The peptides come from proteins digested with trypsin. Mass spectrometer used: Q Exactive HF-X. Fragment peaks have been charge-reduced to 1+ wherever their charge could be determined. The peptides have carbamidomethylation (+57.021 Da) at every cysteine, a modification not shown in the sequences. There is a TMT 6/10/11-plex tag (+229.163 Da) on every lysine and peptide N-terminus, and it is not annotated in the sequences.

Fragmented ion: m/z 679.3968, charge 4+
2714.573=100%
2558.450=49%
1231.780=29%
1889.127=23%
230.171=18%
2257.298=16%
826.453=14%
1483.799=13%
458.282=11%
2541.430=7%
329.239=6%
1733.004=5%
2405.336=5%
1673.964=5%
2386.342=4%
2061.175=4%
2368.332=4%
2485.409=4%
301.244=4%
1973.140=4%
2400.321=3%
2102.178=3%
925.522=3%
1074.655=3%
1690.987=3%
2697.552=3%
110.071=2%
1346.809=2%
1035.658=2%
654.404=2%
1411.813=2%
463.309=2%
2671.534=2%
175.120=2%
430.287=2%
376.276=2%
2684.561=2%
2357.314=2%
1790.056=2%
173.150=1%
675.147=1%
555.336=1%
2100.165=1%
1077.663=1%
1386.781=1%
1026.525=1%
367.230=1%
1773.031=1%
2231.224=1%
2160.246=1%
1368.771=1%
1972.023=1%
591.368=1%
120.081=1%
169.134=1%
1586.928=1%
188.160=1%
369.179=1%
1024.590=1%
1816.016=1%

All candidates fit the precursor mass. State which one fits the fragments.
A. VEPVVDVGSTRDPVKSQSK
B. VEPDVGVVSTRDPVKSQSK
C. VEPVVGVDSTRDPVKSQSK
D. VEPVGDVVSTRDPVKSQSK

D, that is, VEPVGDVVSTRDPVKSQSK.

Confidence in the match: 99%
Fragment assignments:
intact tag	230.171
a1	301.244
b1	329.239
int. PVGD	369.179
y1	376.276
a2	430.287
b2	458.282
y2	463.309
b3	555.336
y3	591.368
b4	654.404
parent-17(4+)	675.147
b6	826.453
b7	925.522
b8	1024.590
y5	1035.658
y7	1231.780
y8	1346.809
b11	1368.771
b12	1483.799
y10-17	1586.928
y11-17	1673.964
y11	1690.987
y12-17	1773.031
y12	1790.056
y13	1889.127
y15	2061.175
y16	2160.246
y17	2257.298
y18-18	2368.332
y18	2386.342
parent	2714.573